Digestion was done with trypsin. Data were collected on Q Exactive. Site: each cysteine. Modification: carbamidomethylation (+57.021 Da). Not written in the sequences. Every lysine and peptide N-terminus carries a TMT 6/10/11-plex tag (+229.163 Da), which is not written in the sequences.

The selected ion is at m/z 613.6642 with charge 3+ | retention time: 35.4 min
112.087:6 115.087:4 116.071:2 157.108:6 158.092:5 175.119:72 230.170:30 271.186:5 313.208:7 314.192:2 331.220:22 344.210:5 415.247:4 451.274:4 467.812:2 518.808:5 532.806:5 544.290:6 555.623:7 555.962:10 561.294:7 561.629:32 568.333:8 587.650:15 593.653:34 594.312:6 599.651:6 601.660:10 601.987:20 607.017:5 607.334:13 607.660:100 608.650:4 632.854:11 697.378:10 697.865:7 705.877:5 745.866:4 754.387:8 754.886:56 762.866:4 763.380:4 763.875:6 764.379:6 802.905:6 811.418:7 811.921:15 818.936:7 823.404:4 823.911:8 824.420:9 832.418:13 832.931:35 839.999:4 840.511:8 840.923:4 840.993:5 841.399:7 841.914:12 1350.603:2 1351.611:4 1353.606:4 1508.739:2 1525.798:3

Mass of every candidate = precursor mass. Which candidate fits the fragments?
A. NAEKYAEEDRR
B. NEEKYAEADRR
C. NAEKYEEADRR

A. Ion matches (b and y): 13 for A, 7 for B and 11 for C.

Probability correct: 0.99
Peak identities:
mz,ion
112.087,imm R-NH3
157.108,y1-H2O
158.092,y1-NH3
175.119,y1
230.170,intact tag
313.208,y2-H2O
314.192,y2-NH3
331.220,y2
344.210,b1
415.247,b2
451.274,b4++
532.806,b5++
544.290,b3
568.333,b6++
607.660,prec-H2O+++
632.854,b7++
697.378,b8++
745.866,b9-H2O++
754.886,b9++
823.911,b10-H2O++
824.420,b10-NH3++
832.931,b10++
1508.739,b9